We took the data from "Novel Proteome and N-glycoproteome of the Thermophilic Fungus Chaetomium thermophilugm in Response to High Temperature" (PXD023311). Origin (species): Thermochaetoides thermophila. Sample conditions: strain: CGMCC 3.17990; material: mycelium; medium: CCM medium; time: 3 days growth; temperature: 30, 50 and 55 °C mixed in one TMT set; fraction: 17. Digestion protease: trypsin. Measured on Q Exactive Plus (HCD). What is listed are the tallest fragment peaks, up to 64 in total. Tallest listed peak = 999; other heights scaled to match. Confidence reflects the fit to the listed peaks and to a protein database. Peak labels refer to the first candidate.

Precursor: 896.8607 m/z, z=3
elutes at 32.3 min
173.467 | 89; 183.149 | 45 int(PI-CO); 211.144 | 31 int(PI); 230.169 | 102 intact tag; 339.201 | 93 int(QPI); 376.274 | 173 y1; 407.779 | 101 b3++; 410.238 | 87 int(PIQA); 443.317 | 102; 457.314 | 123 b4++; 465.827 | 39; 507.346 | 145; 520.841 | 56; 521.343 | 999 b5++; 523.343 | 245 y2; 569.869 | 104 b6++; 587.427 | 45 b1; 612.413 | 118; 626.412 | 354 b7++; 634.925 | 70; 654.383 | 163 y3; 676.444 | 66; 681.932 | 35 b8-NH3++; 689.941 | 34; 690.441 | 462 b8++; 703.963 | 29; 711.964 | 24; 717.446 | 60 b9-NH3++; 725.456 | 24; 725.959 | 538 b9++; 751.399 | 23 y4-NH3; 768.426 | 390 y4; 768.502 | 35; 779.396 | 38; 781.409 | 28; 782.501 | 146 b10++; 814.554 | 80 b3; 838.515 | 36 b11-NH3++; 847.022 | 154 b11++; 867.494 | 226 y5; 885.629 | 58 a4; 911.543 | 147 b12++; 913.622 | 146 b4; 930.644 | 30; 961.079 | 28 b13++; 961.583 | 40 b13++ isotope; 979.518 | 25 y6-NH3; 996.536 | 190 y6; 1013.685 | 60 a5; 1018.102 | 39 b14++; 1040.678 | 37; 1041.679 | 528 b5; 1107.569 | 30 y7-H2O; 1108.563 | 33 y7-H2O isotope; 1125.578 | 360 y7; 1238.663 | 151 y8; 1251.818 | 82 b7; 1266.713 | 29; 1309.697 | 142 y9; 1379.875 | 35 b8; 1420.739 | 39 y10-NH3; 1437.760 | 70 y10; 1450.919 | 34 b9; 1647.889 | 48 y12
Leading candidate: [TMT6plex]-K[TMT6plex]LNVQPIQAIEEVNMFK[TMT6plex] - 0.99
Chemical formula: C114[13C]12H209N26[15N]3O32S
Theoretical neutral mass: 2687.5653 Da
Precursor error: -1.9 ppm
Bond coverage: 15 of 16
Species: Chaetomium thermophilum
Observed mass: 2687.560 Da
Order not fixed by the main ion series: L2-N3